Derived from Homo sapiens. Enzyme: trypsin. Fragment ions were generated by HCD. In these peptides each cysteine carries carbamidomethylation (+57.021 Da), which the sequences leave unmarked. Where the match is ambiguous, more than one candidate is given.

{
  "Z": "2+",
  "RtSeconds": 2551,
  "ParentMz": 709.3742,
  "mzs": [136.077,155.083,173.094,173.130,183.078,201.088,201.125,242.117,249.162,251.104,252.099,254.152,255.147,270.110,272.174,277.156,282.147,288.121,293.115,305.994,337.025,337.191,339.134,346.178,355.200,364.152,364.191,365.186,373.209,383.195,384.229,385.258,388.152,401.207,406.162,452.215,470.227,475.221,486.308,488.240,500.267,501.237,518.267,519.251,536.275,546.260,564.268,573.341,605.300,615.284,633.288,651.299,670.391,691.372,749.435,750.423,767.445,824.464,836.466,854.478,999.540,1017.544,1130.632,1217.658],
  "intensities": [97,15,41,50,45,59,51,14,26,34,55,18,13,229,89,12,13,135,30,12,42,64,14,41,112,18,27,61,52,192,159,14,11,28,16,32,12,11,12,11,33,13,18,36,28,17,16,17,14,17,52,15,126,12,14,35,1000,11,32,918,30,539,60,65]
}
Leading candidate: EASLYSPPSTLPR, probability 0.99
PTMs: none; Molecular formula: C63H100N16O21; Calculated mass: 1416.7249 Da; Share of listed intensity explained: 87%; Backbone bonds with an ion: 10 of 12; From protein: Semaphorin-6D (SEMA6D, Q8NFY4); Residues: 926-938; Residues the ladder does not order: E1-A2, P12-R13
Annotation: [(272.174, "y2 +PR"), (385.258, "y3 +L"), (486.308, "y4 +T"), (573.341, "y5 +S"), (670.391, "y6 +P"), (767.445, "y7 +P"), (384.229, "y7²⁺"), (854.478, "y8 +S"), (1017.544, "y9 +Y"), (1130.632, "y10 +L"), (1217.658, "y11 +S"), (201.088, "b2 +EA"), (288.121, "b3 +S"), (401.207, "b4 +L"), (564.268, "b5 +Y"), (651.299, "b6 +S"), (255.147, "y2-NH3"), (749.435, "y7-H2O"), (750.423, "y7-NH3"), (836.466, "y8-H2O"), (999.540, "y9-H2O"), (500.267, "y9-H2O²⁺"), (183.078, "b2-H2O"), (270.110, "b3-H2O"), (383.195, "b4-H2O"), (546.260, "b5-H2O"), (633.288, "b6-H2O"), (173.094, "a2"), (373.209, "a4"), (536.275, "a5"), (173.130, "internal-SL-CO"), (201.125, "internal-SL"), (249.162, "internal-LY-CO"), (251.104, "internal-YS"), (277.156, "internal-LY"), (282.147, "internal-SPP"), (346.178, "internal-SLY-H2O"), (364.191, "internal-SLY"), (136.077, "imm. Y")]